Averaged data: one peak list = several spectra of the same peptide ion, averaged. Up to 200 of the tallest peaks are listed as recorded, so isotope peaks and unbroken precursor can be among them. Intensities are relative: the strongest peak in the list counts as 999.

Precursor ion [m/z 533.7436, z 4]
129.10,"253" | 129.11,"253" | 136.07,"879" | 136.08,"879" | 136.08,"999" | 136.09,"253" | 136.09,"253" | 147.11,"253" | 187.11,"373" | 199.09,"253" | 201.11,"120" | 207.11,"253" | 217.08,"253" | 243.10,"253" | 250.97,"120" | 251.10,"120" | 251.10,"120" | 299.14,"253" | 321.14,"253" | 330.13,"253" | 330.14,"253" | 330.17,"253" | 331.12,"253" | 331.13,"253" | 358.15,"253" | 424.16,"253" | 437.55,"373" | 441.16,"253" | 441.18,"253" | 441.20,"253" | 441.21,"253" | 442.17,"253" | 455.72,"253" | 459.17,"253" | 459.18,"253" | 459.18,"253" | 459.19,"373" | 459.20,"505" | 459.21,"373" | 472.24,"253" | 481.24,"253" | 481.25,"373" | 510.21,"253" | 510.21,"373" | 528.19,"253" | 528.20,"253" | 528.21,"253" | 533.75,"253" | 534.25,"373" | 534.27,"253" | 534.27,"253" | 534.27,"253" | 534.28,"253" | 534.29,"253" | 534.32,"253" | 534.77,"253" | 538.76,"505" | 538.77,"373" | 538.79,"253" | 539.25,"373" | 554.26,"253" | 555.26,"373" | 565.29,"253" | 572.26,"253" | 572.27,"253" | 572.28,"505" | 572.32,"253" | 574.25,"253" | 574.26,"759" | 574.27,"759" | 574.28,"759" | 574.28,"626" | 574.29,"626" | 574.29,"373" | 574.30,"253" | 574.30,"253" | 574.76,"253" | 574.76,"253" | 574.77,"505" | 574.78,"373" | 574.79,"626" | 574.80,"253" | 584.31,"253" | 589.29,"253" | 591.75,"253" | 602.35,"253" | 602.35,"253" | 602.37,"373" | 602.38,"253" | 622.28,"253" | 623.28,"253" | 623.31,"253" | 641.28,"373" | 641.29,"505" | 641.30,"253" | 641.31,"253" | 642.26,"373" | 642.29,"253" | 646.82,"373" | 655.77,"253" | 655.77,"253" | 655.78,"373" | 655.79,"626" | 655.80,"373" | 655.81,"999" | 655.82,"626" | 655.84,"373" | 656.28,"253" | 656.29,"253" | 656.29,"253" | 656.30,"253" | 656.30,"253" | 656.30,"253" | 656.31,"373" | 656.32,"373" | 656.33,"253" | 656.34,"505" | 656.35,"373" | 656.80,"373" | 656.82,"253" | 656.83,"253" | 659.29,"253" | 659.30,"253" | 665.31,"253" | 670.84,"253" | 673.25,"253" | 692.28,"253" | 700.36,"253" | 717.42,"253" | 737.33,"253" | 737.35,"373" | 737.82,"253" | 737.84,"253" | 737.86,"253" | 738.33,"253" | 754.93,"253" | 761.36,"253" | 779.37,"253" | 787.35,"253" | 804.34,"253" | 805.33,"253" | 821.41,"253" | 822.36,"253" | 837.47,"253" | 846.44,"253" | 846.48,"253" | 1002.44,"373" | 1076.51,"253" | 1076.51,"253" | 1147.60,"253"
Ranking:
* QNSEISYYADDEDGNRKK	very strong
Modified residues: none | Molecular formula: C88H134N26O36 | Matched intensity: 25% | Cleavages seen: 14 of 17 | Order taken from the database: G14-K17
Peak labels:
  129.10 y1-H2O
  136.08 Imm-Y
  147.11 y1
  243.10 b2
  330.14 b3
  330.17 internal SEI
  437.55 y11³⁺
  441.18 b4-H2O
  442.17 b4-NH3
  459.18 b4
  472.24 y8-H2O²⁺
  481.24 y8²⁺
  538.76 y9²⁺
  539.25 y9²⁺+i
  554.26 b5-H2O
  555.26 b5-NH3
  565.29 y10-H2O²⁺
  572.27 b5
  574.27 y10²⁺
  602.37 y5
  641.29 b6-H2O
  642.26 b6-NH3
  646.82 y11-H2O²⁺
  655.81 y11²⁺
  659.30 b6
  700.36 y6-NH3
  717.42 y6
  737.35 y12²⁺
  737.86 y12²⁺+i
  804.34 b7-H2O
  805.33 b7-NH3
  822.36 b7
  846.44 y7
  1002.44 y17²⁺
  1076.51 y9

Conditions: Sample organism: Zea mays. Fragmentation = CID.